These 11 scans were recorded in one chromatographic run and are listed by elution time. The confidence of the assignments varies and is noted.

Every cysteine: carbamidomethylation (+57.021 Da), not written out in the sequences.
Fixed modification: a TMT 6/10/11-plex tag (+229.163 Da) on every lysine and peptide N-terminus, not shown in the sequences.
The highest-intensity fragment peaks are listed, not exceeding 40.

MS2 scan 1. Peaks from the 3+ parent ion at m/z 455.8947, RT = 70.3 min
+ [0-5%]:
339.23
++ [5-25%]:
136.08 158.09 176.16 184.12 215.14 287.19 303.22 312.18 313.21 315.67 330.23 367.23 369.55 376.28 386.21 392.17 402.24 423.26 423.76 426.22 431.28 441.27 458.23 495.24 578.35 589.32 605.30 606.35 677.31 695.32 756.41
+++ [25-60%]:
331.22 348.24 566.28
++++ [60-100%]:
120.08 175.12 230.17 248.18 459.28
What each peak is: y1 = 175.12, y2 = 312.18, y3 = 426.22, b1 = 331.22, b2 = 459.28, b3 = 606.35, y1-NH3 = 158.09, y5-CH4SO = 566.28, y6-CH4SO = 695.32, b2-H2O = 441.27, b3-NH3 = 589.32, a1 = 303.22, a2 = 431.28, a3 = 578.35, immonium F = 120.08, cleaved tag = 230.17
Peptide candidates:
1) TQFEGM(+15.99)NHR as its M+1 isotope [fairly high, 90%]
Formula: C54[13C]4H90N17[15N]O18S
Intensity explained: 60%
Bond coverage: 6 of 8
Organism: Homo sapiens

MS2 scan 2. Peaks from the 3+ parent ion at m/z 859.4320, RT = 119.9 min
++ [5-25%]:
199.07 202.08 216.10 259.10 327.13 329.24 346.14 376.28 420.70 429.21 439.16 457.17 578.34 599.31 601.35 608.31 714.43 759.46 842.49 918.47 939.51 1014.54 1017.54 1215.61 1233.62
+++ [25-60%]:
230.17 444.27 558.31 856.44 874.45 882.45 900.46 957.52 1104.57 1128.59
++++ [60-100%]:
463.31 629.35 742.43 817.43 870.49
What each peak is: y1 = 376.28, y2 = 463.31, y3 = 578.34, y5 = 817.43, y6 = 918.47, y7 = 1017.54, y8 = 1104.57, y9 = 1233.62, b1 = 329.24, b2 = 444.27, b3 = 558.31, b4 = 629.35, b5 = 742.43, b6 = 870.49, b7 = 957.52, b8 = 1014.54, b9 = 1128.59, b10 = 1215.61, y6-H2O = 900.46, y9-H2O++ = 608.31, b7-H2O = 939.51, a4 = 601.35, a5 = 714.43, a6 = 842.49, internal NS = 202.08, internal QS = 216.10, internal SGN = 259.10, internal SGNS = 346.14, cleaved tag = 230.17
Peptide candidates:
1) VDNALQSGNSQESVTE(-18.01)QDSK [medium, 80%]
2) other [very low, 20%]

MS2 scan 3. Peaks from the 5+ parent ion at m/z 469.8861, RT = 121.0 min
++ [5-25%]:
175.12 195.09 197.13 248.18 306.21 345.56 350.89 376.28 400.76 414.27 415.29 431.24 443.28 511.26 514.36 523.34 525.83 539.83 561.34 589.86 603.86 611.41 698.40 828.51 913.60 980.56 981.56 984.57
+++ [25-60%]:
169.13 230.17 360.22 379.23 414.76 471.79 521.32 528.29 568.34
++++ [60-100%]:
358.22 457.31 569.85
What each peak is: y1 = 175.12, y4 = 431.24, y5 = 528.29, y6++ = 443.28, y7++ = 471.79, y8++ = 521.32, y9++ = 569.85, b4++ = 358.22, b5 = 828.51, b5++ = 414.76, b7++ = 539.83, b7+++ = 360.22, b8++ = 568.34, b8+++ = 379.23, b9++ = 603.86, y5-NH3 = 511.26, y9-NH3++ = 561.34, b4-NH3 = 698.40, internal PV-CO = 169.13, internal HG = 195.09, internal PV = 197.13, internal GK = 415.29, internal VGK = 514.36, internal PVGK = 611.41, cleaved tag = 230.17
Peptide candidates:
1) TLRDLIHGAPVGKPAANR as its M+1 isotope [high, 99%]
Formula: C98[13C]8H180N30[15N]2O27
Intensity explained: 73%
Bond coverage: 11 of 17
Organism: Homo sapiens

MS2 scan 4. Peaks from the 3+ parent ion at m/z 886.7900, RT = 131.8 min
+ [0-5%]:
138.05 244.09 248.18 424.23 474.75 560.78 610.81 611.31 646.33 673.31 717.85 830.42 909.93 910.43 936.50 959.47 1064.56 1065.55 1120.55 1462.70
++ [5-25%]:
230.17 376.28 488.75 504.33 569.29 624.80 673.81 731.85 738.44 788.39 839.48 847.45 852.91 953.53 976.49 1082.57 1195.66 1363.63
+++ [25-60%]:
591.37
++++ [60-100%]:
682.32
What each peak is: y1 = 376.28, y2 = 504.33, y3 = 591.37, y4 = 738.44, y5 = 839.48, y6 = 953.53, y7 = 1082.57, y8 = 1195.66, b6 = 847.45, b6++ = 424.23, b7 = 976.49, b7++ = 488.75, b9 = 1120.55, b9++ = 560.78, b10++ = 624.80, b11 = 1363.63, b11++ = 682.32, b12 = 1462.70, b12++ = 731.85, b13++ = 788.39, b14++ = 852.91, b15++ = 909.93, y6-NH3 = 936.50, y7-H2O = 1064.56, y7-NH3 = 1065.55, b6-NH3 = 830.42, b7-NH3 = 959.47, b11-H2O++ = 673.31, b11-NH3++ = 673.81, internal QD = 244.09, cleaved tag = 230.17, b15++ M+1 = 910.43
Peptide candidates:
1) RSSSAEESGQDVLENTFSQK as its M+1 isotope [high, 99%]
Formula: C105[13C]8H183N29[15N]2O42
Intensity explained: 92%
Bond coverage: 13 of 19
Organism: Homo sapiens

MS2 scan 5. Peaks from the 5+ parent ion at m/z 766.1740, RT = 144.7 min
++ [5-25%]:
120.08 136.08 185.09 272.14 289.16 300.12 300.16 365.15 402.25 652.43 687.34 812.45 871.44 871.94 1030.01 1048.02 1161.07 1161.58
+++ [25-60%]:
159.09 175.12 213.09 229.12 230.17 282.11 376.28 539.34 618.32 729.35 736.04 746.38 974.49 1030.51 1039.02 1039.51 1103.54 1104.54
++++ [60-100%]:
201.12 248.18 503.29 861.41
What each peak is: y1 = 175.12, y2 = 289.16, y3 = 402.25, y4 = 503.29, y5 = 618.32, y6 = 746.38, y7 = 861.41, y8 = 974.49, b13++ = 871.44, b16++ = 1039.02, b17++ = 1104.54, b18++ = 1161.07, y2-NH3 = 272.14, y6-NH3 = 729.35, b16-H2O++ = 1030.01, internal PD-CO = 185.09, internal ID-CO = 201.12, internal PD = 213.09, internal ID = 229.12, internal PDS-H2O = 282.11, internal PDS = 300.12, immonium Y = 136.08, cleaved tag = 230.17, b13++ M+1 = 871.94, b16-H2O++ M+1 = 1030.51, b16++ M+1 = 1039.51, b18++ M+1 = 1161.58
Peptide candidates:
1) DIASTPHELYRNDYATMLPDSTEIDQDTINR as its M+3 isotope [fairly high, 90%]
Formula: C160[13C]4H256N43[15N]O59S
Intensity explained: 72%
Bond coverage: 12 of 30
Organism: Homo sapiens

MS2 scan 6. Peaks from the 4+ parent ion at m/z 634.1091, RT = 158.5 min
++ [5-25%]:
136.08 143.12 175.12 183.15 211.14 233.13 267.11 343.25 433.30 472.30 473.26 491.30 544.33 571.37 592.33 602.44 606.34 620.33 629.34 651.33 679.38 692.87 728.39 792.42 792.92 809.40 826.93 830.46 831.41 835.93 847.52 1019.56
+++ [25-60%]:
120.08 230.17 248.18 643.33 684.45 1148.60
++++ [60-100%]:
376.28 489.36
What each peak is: y1 = 376.28, y2 = 489.36, y3 = 602.44, b1 = 343.25, b2 = 472.30, b3 = 571.37, b4 = 684.45, b5 = 847.52, b7 = 1019.56, b8 = 1148.60, b9++ = 643.33, b10++ = 692.87, b11++ = 728.39, b12++ = 792.42, b13++ = 835.93, b13-H2O++ = 826.93, internal EH = 267.11, immonium Y = 136.08, cleaved tag = 230.17, b12++ M+1 = 792.92
Peptide candidates:
1) IEVLYGDEHVAQSPYILK as its M+1 isotope [high, 99%]
Formula: C112[13C]8H188N24[15N]2O33
Intensity explained: 69%
Bond coverage: 15 of 17
Organism: Homo sapiens

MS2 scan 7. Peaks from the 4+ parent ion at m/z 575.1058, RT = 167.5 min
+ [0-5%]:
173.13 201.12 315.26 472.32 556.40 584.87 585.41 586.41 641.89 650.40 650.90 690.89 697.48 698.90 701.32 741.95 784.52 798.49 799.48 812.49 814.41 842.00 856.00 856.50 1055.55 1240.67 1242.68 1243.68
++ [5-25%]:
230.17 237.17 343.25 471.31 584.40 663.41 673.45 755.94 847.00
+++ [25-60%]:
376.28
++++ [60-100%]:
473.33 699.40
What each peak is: y1 = 376.28, y2 = 473.33, y2++ = 237.17, y3 = 586.41, y4 = 673.45, b1 = 343.25, b2 = 471.31, b3 = 584.40, b4 = 697.48, b5 = 784.52, b8++ = 584.87, b9++ = 641.89, b10++ = 699.40, b11++ = 755.94, b12++ = 812.49, b13++ = 856.00, b10-NH3++ = 690.89, b13-H2O++ = 847.00, a1 = 315.26, a3 = 556.40, internal LS-CO = 173.13, internal LS = 201.12, cleaved tag = 230.17, b13++ M+1 = 856.50
Peptide candidates:
1) LQILSLRDNDLISLPK as its M+1 isotope [high, 99%]
Formula: C98[13C]8H184N24[15N]2O29
Intensity explained: 88%
Bond coverage: 13 of 15
Organism: Homo sapiens

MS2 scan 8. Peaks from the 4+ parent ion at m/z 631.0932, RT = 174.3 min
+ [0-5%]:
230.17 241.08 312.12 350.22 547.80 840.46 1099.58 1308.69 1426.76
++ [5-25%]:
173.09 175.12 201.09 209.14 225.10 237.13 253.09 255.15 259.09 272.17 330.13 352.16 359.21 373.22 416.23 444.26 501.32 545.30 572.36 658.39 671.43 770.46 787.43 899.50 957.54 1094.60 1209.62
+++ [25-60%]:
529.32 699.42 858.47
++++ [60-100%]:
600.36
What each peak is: y1 = 175.12, y2 = 272.17, y3 = 373.22, y4 = 444.26, y5 = 545.30, y6 = 658.39, y7 = 787.43, y8 = 858.47, y9 = 957.54, y10 = 1094.60, y10++ = 547.80, y11 = 1209.62, y12 = 1308.69, b1 = 359.21, b2 = 416.23, b3 = 529.32, b4 = 600.36, b5 = 699.42, b6 = 770.46, b7 = 899.50, b9 = 1099.58, b12 = 1426.76, y2-NH3 = 255.15, y8-H2O = 840.46, a3 = 501.32, a4 = 572.36, a5 = 671.43, internal TA = 173.09, internal AE = 201.09, internal HV-CO = 209.14, internal DH-CO = 225.10, internal HV = 237.13, internal EE-H2O = 241.08, internal DH = 253.09, internal EE = 259.09, internal AEE-H2O = 312.12, internal AEE = 330.13, internal VDH = 352.16, cleaved tag = 230.17
Peptide candidates:
1) EGLAVAEEALVDHVAELTATPR as its M+1 isotope [high, 99%]
Formula: C107[13C]4H183N28[15N]O37
Intensity explained: 99%
Bond coverage: 20 of 21
Organism: Homo sapiens

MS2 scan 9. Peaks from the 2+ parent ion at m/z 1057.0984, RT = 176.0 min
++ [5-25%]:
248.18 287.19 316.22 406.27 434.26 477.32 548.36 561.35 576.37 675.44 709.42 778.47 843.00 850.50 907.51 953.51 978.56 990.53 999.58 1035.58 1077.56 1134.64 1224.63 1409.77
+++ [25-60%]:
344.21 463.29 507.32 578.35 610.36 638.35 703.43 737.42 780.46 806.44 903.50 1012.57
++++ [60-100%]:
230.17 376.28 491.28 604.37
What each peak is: y1 = 376.28, y2 = 507.32, y3 = 578.35, y5 = 778.47, y6 = 907.51, y9 = 1134.64, y11 = 1409.77, b1 = 344.21, b2 = 491.28, b3 = 604.37, b4 = 703.43, b5 = 850.50, b6 = 978.56, b7 = 1035.58, a1 = 316.22, a2 = 463.29, a3 = 576.37, a4 = 675.44, cleaved tag = 230.17
Peptide candidates:
1) NFLVFQGAVESIAMK as its M+1 isotope [high, 99%]
Formula: C92[13C]8H160N20[15N]2O25S
Intensity explained: 58%
Bond coverage: 12 of 14
Organism: Homo sapiens

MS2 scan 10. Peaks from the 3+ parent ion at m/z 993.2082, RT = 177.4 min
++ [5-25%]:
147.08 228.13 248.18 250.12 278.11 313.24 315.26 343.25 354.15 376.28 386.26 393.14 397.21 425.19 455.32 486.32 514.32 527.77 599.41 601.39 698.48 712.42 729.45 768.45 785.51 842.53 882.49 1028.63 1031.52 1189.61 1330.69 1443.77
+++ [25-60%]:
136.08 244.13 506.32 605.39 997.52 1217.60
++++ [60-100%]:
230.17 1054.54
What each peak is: y1 = 147.08, y2 = 244.13, y3 = 601.39, y4 = 729.45, y5 = 842.53, y7 = 1028.63, b1 = 343.25, b2 = 506.32, b3 = 605.39, b4 = 768.45, b5 = 882.49, b6 = 997.52, b7 = 1054.54, b8 = 1217.60, b9 = 1330.69, b10 = 1443.77, y4-NH3 = 712.42, a1 = 315.26, a8 = 1189.61, internal LN = 228.13, internal YN-CO = 250.12, internal YN = 278.11, internal YND = 393.14, internal KP = 455.32, internal QK = 486.32, internal LQK = 599.41, internal VLQK = 698.48, immonium Y = 136.08, cleaved tag = 230.17
Peptide candidates:
1) LYVYNDGYLLNYDLSVLQKPQ as its M+1 isotope [fairly high, 95%]
Formula: C134[13C]8H216N28[15N]2O39
Intensity explained: 88%
Bond coverage: 16 of 20
Organism: Homo sapiens

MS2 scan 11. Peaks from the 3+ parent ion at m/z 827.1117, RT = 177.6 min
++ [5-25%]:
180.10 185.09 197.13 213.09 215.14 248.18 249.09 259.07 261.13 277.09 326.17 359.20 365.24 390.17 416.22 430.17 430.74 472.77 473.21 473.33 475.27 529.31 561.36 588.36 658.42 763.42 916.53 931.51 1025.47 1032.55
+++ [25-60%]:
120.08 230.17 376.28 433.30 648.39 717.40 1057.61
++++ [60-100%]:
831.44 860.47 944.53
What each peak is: y1 = 376.28, y2 = 433.30, y3 = 561.36, y4 = 648.39, y5 = 763.42, y6 = 860.47, y6++ = 430.74, y7 = 931.51, y8 = 1032.55, b3 = 475.27, b4 = 588.36, b5 = 717.40, b6 = 831.44, b7 = 944.53, b8 = 1057.61, a7 = 916.53, internal PD-CO = 185.09, internal IT-H2O = 197.13, internal PD = 213.09, internal IT = 215.14, internal M(+15.99)E-CO = 249.09, internal M(+15.99)E-H2O = 259.07, internal IM(+15.99) = 261.13, internal M(+15.99)E = 277.09, internal IM(+15.99)E = 390.17, cleaved tag = 230.17
Peptide candidates:
1) GTSLENLIM(+15.99)EITAPDSQGK as its M+1 isotope [high, 99%]
Formula: C100[13C]8H182N24[15N]2O37S
Intensity explained: 81%
Bond coverage: 14 of 18
Organism: Homo sapiens

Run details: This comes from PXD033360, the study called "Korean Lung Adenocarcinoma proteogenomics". The sample comes from Homo sapiens. Experimental condition: material: lung tissue; clinical group: never-smoker lung adenocarcinoma without EGFR or ALK alteration; extract: tryptic peptides, high-pH reversed-phase fraction, global proteome; fraction: 1. The peptides result from digestion with trypsin. The peptide ions were fragmented by HCD; the mass spectrometer was Q Exactive.